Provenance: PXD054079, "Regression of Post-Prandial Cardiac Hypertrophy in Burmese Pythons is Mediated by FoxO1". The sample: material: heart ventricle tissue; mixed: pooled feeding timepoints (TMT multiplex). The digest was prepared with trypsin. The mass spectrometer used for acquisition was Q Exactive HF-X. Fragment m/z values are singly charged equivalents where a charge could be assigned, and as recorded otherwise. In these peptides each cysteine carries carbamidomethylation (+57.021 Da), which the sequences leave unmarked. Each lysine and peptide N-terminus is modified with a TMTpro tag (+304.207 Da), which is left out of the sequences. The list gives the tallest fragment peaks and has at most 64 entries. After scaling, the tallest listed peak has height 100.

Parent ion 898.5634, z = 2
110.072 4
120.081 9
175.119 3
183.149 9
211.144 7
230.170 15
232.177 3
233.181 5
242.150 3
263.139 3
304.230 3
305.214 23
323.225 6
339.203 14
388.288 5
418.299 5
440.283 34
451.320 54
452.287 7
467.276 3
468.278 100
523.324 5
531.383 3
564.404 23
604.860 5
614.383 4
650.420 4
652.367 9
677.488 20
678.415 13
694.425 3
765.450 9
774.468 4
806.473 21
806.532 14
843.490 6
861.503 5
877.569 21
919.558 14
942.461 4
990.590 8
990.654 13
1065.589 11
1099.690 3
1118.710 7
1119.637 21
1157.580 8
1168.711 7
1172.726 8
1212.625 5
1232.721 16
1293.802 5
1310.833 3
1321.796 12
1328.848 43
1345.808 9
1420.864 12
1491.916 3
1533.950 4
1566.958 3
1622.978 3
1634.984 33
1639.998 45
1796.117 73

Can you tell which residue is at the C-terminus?
Lysine, i.e. K.

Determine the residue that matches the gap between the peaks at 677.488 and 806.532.
Delta = 129.044; match: glutamate (E) (residue mass 129.043).

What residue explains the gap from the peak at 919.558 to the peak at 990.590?
The difference is 71.032, which corresponds to alanine (A), residue mass 71.037.

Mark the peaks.
451.320 y1 +K | 564.404 y2 +L | 677.488 y3 +L | 806.532 y4 +E | 877.569 y5 +A | 990.654 y6 +L | 1118.710 y7 +Q | 1328.848 y9 +PL | 468.278 b1 +Y | 678.415 b3 +PL | 806.473 b4 +Q | 919.558 b5 +L | 990.590 b6 +A | 1119.637 b7 +E | 1232.721 b8 +L | 1345.808 b9 +L | 1310.833 y9-H2O | 440.283 a1 | 650.420 a3 | 1796.117 parent | 183.149 internal PL-CO | 211.144 internal PL | 242.150 internal LQ | 339.203 internal PLQ | 452.287 internal PLQL | 523.324 internal PLQLA | 652.367 internal PLQLAE | 305.214 intact tag

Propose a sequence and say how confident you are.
{"YPLQLAELLK": "99%"}

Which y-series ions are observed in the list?
y1, y2, y3, y4, y5, y6, y7 and y9.

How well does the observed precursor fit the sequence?
Against the calculated m/z of 898.5625, the error is +1.0 ppm.

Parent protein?
LOW QUALITY PROTEIN: uncharacterized protein LOC103055920 (LOC103055920, A0A9F5MZJ7), residues 1734 to 1743; it is shared, with other genes numbering 2.

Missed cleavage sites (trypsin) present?
The peptide contains none.